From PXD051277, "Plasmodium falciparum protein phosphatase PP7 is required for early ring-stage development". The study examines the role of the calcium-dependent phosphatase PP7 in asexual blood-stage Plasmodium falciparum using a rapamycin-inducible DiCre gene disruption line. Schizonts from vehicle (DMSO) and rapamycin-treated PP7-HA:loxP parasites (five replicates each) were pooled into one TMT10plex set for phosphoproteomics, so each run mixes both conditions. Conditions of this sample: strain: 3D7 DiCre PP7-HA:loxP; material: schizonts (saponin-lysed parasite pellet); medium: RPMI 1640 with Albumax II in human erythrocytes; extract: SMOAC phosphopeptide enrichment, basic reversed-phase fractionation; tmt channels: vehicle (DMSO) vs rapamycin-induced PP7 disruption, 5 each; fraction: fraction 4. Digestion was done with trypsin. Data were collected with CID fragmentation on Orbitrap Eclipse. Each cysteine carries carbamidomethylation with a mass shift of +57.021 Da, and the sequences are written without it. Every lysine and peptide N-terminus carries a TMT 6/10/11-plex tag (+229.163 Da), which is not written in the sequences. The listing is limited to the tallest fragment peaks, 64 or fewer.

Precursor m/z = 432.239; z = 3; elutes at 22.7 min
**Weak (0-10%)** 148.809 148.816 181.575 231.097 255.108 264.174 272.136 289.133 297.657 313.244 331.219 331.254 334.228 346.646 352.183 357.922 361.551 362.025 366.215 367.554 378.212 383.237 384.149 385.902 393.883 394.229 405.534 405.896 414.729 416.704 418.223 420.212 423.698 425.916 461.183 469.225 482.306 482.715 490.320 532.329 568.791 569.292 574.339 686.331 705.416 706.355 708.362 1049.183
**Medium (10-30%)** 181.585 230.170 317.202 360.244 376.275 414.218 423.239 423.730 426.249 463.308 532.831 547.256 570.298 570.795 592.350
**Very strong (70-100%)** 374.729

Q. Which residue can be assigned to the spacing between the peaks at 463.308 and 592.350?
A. The gap comes to 129.042. The residue that fits is glutamate (E), residue mass 129.043.

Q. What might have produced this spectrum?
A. SDDRESK
Match confidence: firm
Competing matches: n/a

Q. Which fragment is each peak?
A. intact tag = 230.170, internal DR = 272.136, b_1 = 317.202, b_4++ = 352.183, y_4-NH3++ = 366.215, y_4++ = 374.729, y_1 = 376.275, b_2-H2O = 414.218, b_5++ = 416.704, y_5-H2O++ = 423.239, y_5-NH3++ = 423.730, y_2 = 463.308, b_3 = 547.256, y_3-H2O = 574.339, y_3 = 592.350, b_4-NH3 = 686.331

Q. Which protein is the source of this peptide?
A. Early transcribed membrane protein 4 (PF3D7_0423700, Q8IFM9), residues 117 to 123.

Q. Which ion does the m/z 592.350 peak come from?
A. What appears at m/z 592.350 is y_3, namely the last 3 residues (ESK), charge 1+.